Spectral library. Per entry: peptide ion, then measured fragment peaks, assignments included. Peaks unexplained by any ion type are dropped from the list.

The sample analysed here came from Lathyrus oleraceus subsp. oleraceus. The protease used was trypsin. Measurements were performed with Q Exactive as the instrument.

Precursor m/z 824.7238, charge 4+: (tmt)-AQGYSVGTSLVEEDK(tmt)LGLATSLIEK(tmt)
136.076; 9 = Y immonium,
201.123; 8 = internal SL,
230.170; 100 = cleaved tag,
301.207; 12 = b1,
376.276; 69 = y1,
429.266; 14 = b2,
486.288; 16 = b3,
487.313; 8 = y2-H2O,
505.318; 100 = y2,
602.334; 8 = internal EDK(tmt),
618.402; 71 = y3,
621.355; 12 = a4,
649.351; 37 = b4,
708.391; 6 = a5,
718.373; 49 = b5-H2O,
731.377; 13 = internal EEDK(tmt),
731.485; 17 = y4,
736.383; 78 = b5,
807.458; 6 = a6,
817.441; 33 = b6-H2O,
818.516; 17 = y5,
835.452; 47 = b6,
892.473; 44 = b7,
919.567; 16 = y6,
975.511; 10 = b8-H2O,
990.606; 9 = y7,
993.524; 19 = b8,
1002.581; 7 = y14++,
1062.542; 62 = b9-H2O,
1080.555; 24 = b9,
1160.712; 6 = y9,
1175.629; 11 = b10-H2O,
1193.634; 15 = b10,
1292.707; 7 = b11,
1631.056; 9 = y11,
2023.076; 26 = b15,
2136.161; 13 = b16,
2193.182; 36 = b17,
2306.265; 8 = b18
ID confidence: 0.99

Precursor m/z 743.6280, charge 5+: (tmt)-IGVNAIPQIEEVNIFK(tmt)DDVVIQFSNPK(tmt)
120.081; 17 = F immonium,
226.119; 50 = internal PQ,
230.170; 47 = cleaved tag,
242.151; 7 = internal QI,
259.094; 5 = internal EE,
315.259; 9 = a1,
339.202; 13 = internal IPQ,
343.254; 13 = b1,
376.275; 32 = y1,
400.275; 15 = b2,
468.245; 9 = internal PQIE,
471.349; 6 = a3,
473.328; 99 = y2,
499.344; 21 = b3,
585.392; 6 = a4,
587.370; 10 = y3,
588.319; 6 = internal K(tmt)DD,
597.288; 11 = internal PQIEE,
613.387; 89 = b4,
656.430; 26 = a5,
674.403; 18 = y4,
684.424; 100 = b5,
696.356; 4 = internal PQIEEV,
735.388; 16 = internal FK(tmt)DD,
797.508; 42 = b6,
821.475; 13 = y5,
949.529; 6 = y6,
1719.985; 4 = b14
ID confidence: 0.99